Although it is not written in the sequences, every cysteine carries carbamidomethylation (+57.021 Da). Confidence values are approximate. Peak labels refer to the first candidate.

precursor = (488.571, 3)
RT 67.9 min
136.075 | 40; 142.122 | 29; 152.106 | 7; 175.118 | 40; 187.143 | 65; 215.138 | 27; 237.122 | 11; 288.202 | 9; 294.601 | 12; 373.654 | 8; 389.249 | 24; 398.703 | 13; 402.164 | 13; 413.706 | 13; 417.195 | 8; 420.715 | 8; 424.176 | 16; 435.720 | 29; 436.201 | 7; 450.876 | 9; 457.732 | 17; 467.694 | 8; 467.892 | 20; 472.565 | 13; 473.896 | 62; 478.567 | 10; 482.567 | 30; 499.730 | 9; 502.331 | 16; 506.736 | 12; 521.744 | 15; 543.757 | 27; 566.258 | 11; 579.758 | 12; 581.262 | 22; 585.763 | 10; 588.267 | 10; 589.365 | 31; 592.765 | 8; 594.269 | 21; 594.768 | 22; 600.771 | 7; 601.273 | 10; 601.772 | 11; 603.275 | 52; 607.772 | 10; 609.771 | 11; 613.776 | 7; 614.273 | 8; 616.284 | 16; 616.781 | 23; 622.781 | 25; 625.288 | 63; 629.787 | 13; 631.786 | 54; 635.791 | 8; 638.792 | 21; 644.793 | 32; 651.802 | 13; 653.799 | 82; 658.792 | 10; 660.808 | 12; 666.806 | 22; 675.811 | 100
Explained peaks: 136.075 imm. Y | 175.118 y1 | 187.143 a2 | 215.138 b2 | 288.202 y2 | 389.249 y3 | 417.195 y11 3+ | 450.876 y12 3+ | 482.567 precursor-H2O 3+ | 502.331 y4 | 506.736 y9-NH3 2+ | 543.757 y10 2+ | 589.365 y5 | 616.284 y11-H2O 2+ | 616.781 y11-NH3 2+ | 625.288 y11 2+ | 666.806 y12-H2O 2+ | 675.811 y12 2+
Likeliest peptide: ITYGDVSTSITLR plus a calcium ion in place of two protons (+37.947 Da), site not determined (fairly high)

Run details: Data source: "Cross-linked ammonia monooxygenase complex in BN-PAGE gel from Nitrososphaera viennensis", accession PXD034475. Organism: Nitrososphaera viennensis EN76. Recorded for this sample: strain: EN76; material: membrane protein complex (ammonia monooxygenase band); treatment: DSSO cross-linking; medium: freshwater medium with ammonium chloride and pyruvate, continuous culture; extract: DDM membrane extract, BN-PAGE band 7. Digested with trypsin. Recorded with HCD fragmentation (instrument: Q Exactive HF).